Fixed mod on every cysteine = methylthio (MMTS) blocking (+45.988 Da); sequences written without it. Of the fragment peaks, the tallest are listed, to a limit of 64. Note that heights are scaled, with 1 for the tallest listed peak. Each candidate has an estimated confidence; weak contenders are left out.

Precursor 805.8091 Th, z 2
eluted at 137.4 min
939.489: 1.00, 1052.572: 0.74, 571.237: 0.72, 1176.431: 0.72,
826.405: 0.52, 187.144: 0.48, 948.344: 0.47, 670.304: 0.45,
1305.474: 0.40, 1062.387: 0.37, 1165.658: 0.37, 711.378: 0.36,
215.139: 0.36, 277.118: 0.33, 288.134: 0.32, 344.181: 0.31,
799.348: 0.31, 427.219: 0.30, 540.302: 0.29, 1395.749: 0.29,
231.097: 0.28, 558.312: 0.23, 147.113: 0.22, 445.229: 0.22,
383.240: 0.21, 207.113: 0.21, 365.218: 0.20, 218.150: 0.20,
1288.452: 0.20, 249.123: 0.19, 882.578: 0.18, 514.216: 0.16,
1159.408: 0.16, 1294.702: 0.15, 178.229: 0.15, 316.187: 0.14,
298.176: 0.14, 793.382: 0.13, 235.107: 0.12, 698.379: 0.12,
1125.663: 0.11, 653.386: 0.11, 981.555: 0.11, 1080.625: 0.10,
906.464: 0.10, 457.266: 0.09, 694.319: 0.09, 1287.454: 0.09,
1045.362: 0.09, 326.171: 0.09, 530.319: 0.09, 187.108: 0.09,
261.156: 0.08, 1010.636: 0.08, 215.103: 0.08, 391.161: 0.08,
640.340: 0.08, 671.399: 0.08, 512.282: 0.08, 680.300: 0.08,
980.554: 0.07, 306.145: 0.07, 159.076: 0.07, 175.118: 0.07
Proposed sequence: ASFENNCEVGCFAK
Confidence in the match: very high
Alternative assignments: none
PTMs: only the fixed ones; Theoretical neutral mass: 1609.6033 Da; Precursor error: +0.2 ppm; Cleavages seen: 12 of 13; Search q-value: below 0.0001; From protein: Eukaryotic translation initiation factor 6 (Eif6, O55135); Taxon: Mus musculus; Measured neutral mass: 1609.604 Da; Residues the ladder does not order: A1-S2
Annotated peaks:
  147.113 y1
  159.076 b2
  218.150 y2
  288.134 b3-H2O
  306.145 b3
  365.218 y3
  391.161 FEN internal
  514.216 y4
  571.237 y5
  670.304 y6
  799.348 y7
  948.344 y8
  1045.362 y9-NH3
  1062.387 y9
  1159.408 y10-NH3
  1176.431 y10
  1287.454 y11-H2O
  1288.452 y11-NH3
  1305.474 y11

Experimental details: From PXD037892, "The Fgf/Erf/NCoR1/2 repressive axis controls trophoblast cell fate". The sample originates from Mus musculus. The sample: strain: TSGFP trophoblast stem cell line; material: trophoblast stem cells; genotype: Tbl1x-3xFlag overexpression; treatment: PD0325901; dose: 3 µM; extract: anti-FLAG co-immunoprecipitation of nuclear extract, on-bead digest; method: Orbitrap Fusion Lumos. Digestion enzyme: trypsin. Spectra were acquired by HCD fragmentation.